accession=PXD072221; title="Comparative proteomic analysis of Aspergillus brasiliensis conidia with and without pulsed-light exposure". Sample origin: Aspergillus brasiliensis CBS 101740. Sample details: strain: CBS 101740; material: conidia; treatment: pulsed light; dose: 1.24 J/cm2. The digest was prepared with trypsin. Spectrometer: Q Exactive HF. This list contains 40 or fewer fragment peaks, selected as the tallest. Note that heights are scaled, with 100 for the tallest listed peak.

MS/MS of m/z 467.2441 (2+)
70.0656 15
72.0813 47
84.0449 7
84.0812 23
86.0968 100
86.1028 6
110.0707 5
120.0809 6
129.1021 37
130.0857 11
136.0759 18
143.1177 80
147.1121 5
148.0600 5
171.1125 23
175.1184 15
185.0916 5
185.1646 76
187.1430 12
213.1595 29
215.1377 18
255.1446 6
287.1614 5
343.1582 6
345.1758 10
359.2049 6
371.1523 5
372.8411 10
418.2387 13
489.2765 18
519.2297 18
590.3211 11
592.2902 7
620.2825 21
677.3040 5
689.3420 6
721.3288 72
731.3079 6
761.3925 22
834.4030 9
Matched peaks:
| m/z | ion |
|---|---|
| 175.1184 | y1 +R |
| 359.2049 | y3 +SP |
| 519.2297 | y4 +C(+57.02) |
| 620.2825 | y5 +T |
| 721.3288 | y6 +T |
| 834.4030 | y7 +L |
| 213.1595 | b2 +VL |
| 255.1446 | y2-NH3 |
| 185.1646 | a2 |
| 185.0916 | int. SP |
| 187.1430 | int. LT-CO |
| 215.1377 | int. LT |
| 70.0656 | imm(P) |
| 72.0813 | imm(V) |
| 86.0968 | imm(L/I) |
What it could be:
1. VLTTC(+57.02)SPR (prob. 0.99)
Precursor error: -1.4 ppm | Protein match: Enoyl reductase (ER) domain-containing protein (ASPBRDRAFT_45465, A0A1L9UES5) | Order taken from the database: S6-P7
Apparently also in the isolation window: GLGNTASGVR, charge 2, m/z 466.25; its peaks: b2 171.1125, y4 418.2387, y5 489.2765, y6 590.3211, y8 761.3925